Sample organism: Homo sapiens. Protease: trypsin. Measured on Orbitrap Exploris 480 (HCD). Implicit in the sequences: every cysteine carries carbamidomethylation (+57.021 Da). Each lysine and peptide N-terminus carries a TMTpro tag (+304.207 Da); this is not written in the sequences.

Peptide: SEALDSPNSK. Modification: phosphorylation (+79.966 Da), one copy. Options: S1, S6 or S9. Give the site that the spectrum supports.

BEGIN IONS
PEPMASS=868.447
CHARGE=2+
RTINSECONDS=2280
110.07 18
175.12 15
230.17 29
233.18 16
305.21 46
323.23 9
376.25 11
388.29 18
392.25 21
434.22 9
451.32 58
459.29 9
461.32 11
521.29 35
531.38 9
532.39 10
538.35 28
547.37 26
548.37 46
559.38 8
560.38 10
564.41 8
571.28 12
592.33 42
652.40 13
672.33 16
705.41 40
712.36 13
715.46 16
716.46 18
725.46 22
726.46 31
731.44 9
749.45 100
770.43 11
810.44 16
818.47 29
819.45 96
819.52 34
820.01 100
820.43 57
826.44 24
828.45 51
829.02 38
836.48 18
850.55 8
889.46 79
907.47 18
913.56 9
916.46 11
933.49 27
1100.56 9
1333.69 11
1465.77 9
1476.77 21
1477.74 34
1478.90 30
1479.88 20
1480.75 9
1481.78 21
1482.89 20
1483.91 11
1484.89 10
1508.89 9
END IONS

The site is S6, that is, SEALDS[+79.9663]PNSK. S6 fits y2 at 538.35, y3 at 652.40 and y4 at 749.45; the alternative, S9, fails to. The signal assigned to b3 at 592.33, b4 at 705.41 and b5 at 820.43 is compatible with S6 and not with S1.

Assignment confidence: secure
Annotation:
749.45: y4
819.45: parent-H3PO4++
889.46: b6-H3PO4
451.32: y1
820.43: b5
305.21: tag ion
592.33: b3
705.41: b4
521.29: b2
818.47: y5-H3PO4
538.35: y2
933.49: y6-H3PO4
392.25: b1
652.40: y3
731.44: y4-H2O
1100.56: b8-H3PO4